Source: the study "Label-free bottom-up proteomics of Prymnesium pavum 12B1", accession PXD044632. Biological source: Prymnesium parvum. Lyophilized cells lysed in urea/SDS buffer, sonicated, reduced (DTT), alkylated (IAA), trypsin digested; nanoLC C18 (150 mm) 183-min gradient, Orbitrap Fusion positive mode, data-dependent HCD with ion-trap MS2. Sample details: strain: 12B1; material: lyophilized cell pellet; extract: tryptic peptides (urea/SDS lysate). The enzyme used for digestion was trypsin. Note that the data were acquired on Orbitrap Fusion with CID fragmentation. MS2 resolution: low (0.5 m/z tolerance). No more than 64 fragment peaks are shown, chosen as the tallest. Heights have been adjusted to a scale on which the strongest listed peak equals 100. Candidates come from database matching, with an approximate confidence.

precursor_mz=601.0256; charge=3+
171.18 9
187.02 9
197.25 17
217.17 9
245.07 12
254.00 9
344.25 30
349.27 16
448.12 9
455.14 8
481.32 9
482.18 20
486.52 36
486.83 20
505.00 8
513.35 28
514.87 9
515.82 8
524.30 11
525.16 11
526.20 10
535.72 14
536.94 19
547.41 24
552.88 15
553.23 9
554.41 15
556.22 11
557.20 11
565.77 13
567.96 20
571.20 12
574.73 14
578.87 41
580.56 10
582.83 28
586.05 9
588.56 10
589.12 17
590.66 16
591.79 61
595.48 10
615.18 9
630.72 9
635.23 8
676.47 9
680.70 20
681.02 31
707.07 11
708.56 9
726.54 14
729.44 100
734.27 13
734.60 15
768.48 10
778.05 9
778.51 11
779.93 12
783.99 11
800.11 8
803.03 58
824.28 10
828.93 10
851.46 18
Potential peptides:
1. VPFPPEVAPLLKPQLR [fairly high, 90%]
PTMs: none | Theoretical neutral mass: 1800.0662 Da | Mass error: -6.2 ppm | Intensity explained: 29% | Bond coverage: 7 of 15 | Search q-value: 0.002 | Source protein: K Homology domain-containing protein (AB1Y20_003563, A0AB34J7B5) | Protein positions: 836-851 | Species: Prymnesium parvum | Order not shown by the fragments: P5-E6, V7-L10, L11-K12, P13-R16
Annotated peaks: {"y4": 513.35, "y10 2+": 567.96, "y12 2+": 681.02, "y13 2+": 729.44, "y14 2+": 803.03, "y15 2+": 851.46, "b2": 197.25, "b3": 344.25, "b10 2+": 524.30}